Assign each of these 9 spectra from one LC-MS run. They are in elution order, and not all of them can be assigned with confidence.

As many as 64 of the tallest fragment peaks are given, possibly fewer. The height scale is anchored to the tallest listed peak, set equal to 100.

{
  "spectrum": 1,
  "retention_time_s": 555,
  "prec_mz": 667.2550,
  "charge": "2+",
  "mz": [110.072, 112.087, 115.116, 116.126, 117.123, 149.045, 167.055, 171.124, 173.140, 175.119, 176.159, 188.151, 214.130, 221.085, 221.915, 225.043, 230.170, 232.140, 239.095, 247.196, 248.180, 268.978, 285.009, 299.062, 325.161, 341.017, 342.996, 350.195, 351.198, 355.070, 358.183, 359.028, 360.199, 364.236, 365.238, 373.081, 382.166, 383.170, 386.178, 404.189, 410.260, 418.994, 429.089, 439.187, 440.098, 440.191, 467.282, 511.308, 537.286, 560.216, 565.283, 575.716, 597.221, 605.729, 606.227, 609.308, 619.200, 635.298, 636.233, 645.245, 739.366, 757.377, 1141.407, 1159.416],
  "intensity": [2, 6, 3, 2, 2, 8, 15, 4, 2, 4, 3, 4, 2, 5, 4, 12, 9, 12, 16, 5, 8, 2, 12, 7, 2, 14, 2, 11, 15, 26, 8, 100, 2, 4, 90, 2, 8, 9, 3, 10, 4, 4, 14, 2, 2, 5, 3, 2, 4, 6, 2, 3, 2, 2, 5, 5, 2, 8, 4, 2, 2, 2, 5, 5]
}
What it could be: no peptide assigned

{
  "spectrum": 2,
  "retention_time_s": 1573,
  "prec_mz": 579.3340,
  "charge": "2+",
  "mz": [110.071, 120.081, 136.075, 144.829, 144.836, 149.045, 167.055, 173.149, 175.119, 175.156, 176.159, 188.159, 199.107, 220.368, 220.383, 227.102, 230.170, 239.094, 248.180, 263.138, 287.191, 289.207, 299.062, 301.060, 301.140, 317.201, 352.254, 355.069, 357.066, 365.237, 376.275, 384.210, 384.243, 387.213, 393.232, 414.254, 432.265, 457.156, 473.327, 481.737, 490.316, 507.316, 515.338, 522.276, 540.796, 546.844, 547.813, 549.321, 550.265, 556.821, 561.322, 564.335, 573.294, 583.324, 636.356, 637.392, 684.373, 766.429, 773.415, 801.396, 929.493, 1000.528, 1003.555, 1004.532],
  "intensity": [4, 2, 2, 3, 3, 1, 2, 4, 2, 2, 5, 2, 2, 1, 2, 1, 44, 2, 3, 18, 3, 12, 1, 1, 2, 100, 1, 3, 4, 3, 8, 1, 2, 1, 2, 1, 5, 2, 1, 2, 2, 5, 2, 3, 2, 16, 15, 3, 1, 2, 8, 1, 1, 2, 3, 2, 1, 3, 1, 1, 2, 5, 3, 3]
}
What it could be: unknown

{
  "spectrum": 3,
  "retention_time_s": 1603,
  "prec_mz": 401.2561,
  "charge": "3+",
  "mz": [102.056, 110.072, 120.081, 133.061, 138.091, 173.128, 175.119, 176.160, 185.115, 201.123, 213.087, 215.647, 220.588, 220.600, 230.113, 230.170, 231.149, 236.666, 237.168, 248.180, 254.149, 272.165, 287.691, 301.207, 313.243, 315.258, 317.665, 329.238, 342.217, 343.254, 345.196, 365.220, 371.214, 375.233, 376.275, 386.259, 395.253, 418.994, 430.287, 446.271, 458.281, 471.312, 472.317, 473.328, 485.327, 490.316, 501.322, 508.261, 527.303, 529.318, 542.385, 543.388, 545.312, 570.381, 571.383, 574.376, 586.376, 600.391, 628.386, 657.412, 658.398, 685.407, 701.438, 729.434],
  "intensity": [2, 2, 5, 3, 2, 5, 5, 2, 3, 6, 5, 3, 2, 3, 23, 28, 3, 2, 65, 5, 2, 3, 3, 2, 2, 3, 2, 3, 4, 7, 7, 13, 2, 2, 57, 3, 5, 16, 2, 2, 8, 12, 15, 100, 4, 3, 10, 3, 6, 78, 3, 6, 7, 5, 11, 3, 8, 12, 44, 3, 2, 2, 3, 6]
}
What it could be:
1. [TMT6plex]-IGEVTPK[TMT6plex] 0.55
Peak annotations:
376.275	y1
473.328	y2
237.168	y2^2
574.376	y3
287.691	y3^2
343.254	b1
529.318	b3
628.386	b4
729.434	b5
315.258	a1
501.322	a3
600.391	a4
701.438	a5
395.253	parent-H2O^3
173.128	int. VT-CO
201.123	int. VT
102.056	imm E
230.170	whole tag

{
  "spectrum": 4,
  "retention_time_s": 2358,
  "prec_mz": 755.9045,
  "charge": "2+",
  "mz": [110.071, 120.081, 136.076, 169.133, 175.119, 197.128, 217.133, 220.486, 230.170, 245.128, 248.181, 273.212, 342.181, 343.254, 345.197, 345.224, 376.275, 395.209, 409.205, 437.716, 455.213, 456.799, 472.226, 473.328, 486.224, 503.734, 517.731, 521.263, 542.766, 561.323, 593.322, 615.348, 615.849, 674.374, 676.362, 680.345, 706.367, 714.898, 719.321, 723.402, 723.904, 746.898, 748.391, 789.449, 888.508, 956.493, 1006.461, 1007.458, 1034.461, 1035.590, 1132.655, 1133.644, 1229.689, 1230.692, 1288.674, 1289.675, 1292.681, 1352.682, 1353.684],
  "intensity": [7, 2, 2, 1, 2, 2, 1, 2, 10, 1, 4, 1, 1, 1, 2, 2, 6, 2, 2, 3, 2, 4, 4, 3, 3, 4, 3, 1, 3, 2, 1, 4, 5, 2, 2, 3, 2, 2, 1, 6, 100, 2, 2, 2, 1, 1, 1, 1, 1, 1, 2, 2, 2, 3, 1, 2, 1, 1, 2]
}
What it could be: unidentified
Part of the spectrum fits: [TMT6plex]-YEGTHGC[Carbamidomethyl]PPFVLTTEGLR, charge 3, m/z 755.05; its peaks: y1 175.119, y3 345.224, y6 676.362, b4 680.345, y7 789.449, b7 1034.461, y9 1035.590, y11 1229.689

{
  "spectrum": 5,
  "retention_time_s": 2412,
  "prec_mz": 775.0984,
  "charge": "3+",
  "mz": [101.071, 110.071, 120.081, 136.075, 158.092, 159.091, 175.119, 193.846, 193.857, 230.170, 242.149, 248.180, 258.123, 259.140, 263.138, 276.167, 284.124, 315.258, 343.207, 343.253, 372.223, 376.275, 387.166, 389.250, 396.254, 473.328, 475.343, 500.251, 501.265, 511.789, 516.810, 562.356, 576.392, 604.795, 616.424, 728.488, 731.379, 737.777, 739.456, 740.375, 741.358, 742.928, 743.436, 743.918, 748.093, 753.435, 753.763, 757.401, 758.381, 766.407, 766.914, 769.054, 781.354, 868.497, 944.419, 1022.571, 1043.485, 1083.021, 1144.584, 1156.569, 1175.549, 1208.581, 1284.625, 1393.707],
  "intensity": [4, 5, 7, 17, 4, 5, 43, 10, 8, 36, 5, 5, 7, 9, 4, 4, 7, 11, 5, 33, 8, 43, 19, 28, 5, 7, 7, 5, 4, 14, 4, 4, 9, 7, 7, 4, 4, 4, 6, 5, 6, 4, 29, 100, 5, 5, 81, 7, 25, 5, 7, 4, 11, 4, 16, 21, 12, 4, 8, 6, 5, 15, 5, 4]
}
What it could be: none found

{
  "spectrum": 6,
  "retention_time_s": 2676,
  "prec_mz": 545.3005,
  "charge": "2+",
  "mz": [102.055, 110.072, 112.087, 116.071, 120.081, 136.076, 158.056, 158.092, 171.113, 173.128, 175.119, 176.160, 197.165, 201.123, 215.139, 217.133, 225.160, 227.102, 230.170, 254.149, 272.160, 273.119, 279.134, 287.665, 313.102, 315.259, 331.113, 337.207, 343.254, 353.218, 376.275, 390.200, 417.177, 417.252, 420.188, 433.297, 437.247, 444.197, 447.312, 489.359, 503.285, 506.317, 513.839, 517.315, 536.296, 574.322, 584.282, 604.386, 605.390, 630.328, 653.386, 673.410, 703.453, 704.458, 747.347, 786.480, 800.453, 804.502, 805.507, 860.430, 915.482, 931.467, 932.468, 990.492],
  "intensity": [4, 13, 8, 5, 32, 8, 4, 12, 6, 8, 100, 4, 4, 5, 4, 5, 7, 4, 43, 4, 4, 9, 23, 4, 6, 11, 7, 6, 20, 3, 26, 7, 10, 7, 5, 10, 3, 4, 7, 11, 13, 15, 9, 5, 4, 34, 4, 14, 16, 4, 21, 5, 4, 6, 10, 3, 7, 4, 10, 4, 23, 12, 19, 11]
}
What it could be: unassigned

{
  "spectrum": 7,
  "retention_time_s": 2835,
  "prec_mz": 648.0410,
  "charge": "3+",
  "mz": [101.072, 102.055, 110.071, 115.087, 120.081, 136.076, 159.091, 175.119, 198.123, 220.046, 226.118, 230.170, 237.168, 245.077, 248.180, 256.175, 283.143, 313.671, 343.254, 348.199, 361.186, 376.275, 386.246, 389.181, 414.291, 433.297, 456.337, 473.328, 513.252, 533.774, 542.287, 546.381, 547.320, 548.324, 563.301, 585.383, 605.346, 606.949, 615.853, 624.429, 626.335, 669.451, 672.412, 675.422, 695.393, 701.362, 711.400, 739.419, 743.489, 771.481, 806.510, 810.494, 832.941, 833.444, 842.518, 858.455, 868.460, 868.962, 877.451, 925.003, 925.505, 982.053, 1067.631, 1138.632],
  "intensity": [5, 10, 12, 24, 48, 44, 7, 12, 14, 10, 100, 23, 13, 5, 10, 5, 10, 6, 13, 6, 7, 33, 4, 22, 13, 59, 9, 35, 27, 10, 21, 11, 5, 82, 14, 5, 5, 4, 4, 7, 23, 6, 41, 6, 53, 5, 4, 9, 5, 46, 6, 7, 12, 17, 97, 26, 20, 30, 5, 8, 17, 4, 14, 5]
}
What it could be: not identified

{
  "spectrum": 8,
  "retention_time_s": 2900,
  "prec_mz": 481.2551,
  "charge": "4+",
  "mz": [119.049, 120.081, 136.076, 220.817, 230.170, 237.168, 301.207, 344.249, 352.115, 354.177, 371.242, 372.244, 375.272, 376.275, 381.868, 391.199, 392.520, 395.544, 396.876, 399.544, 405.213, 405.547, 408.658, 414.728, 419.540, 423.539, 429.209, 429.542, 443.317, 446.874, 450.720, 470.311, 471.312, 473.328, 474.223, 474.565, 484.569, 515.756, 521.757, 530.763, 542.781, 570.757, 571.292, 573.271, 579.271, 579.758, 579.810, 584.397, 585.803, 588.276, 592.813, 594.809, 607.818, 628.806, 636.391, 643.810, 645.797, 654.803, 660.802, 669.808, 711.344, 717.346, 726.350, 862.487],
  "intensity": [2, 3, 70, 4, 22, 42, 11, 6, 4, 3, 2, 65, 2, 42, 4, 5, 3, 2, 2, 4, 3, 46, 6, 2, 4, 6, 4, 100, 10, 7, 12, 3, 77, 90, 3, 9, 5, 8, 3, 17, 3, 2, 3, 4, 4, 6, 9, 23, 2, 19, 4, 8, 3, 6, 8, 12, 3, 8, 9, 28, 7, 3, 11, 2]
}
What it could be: no confident match

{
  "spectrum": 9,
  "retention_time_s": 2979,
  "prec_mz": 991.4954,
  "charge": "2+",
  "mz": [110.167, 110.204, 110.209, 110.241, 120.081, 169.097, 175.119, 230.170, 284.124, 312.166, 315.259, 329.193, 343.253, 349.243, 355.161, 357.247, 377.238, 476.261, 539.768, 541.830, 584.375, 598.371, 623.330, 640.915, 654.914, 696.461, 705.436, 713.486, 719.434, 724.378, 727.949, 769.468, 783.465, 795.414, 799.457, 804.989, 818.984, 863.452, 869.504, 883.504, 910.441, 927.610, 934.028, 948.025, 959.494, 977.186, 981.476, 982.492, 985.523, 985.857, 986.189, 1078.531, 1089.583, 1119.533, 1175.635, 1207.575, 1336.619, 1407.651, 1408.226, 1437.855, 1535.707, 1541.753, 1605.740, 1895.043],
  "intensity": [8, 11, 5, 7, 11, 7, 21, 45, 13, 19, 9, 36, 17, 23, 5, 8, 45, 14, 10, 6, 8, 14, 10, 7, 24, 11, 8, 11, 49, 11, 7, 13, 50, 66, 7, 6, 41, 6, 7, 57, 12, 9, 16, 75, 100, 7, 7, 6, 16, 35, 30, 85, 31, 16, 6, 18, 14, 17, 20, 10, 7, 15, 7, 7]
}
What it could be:
1. [TMT6plex]-FPM[Oxidation]LEPEEEFELAR 0.35
Peak annotations:
175.119	y1
1119.533	y9
1605.740	y13
377.238	b1
863.452	b5
1541.753	y13-CH4SO
799.457	b5-CH4SO
349.243	a1
959.494	parent-CH4SO^2
982.492	parent-H2O^2
120.081	imm F
230.170	whole tag

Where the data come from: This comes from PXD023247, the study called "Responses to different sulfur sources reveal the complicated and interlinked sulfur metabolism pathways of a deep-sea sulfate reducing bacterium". Material from Oceanidesulfovibrio marinus was analysed. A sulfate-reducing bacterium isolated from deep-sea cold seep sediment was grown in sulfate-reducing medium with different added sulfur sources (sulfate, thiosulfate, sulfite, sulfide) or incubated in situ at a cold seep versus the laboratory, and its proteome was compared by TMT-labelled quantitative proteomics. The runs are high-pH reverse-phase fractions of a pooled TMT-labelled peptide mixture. Sample details: run type: fraction series; strain: CS1; material: cells. The proteins had been digested by trypsin. Fragmentation: HCD; instrument: Q Exactive Plus.